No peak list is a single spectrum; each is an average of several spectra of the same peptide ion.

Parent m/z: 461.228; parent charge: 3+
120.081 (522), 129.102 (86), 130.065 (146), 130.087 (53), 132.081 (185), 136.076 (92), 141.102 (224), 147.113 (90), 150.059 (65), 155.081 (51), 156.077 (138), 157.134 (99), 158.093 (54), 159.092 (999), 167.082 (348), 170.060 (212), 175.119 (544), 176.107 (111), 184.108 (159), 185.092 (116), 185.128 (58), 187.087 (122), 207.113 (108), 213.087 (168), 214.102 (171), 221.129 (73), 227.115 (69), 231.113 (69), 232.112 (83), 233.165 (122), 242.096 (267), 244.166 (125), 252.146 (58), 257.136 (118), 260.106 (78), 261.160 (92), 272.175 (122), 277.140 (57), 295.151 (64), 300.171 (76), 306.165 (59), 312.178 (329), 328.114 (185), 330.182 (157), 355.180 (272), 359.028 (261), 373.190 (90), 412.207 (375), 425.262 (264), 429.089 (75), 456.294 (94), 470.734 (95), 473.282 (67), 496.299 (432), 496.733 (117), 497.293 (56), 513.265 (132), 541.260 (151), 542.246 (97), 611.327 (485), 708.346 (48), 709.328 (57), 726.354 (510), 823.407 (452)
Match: QMLWPDDALHR, 0.99
Mods: none | Theoretical neutral mass: 1380.6609 Da | Matched intensity: 59% | Order not shown by the fragments: Q1-M2
Assignments:
- 175.119: y1
- 312.178: y2
- 425.262: y3
- 496.299: y4
- 611.327: y5
- 306.165: y5(2+)
- 726.354: y6
- 823.407: y7
- 412.207: y7(2+)
- 260.106: b2
- 373.190: b3
- 158.093: y1-17
- 295.151: y2-17
- 708.346: y6-18
- 709.328: y6-17
- 496.733: y8-17(2+)
- 242.096: b2-18
- 355.180: b3-18
- 541.260: b4-18
- 542.246: b4-17
- 232.112: a2
- 157.134: int AL-28
- 185.092: int PD-28
- 185.128: int AL
- 213.087: int PD
- 272.175: int LW-28
- 300.171: int LW
- 328.114: int PDD
- 159.092: Imm-W

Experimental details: Organism: Escherichia coli. The data were collected using HCD fragmentation.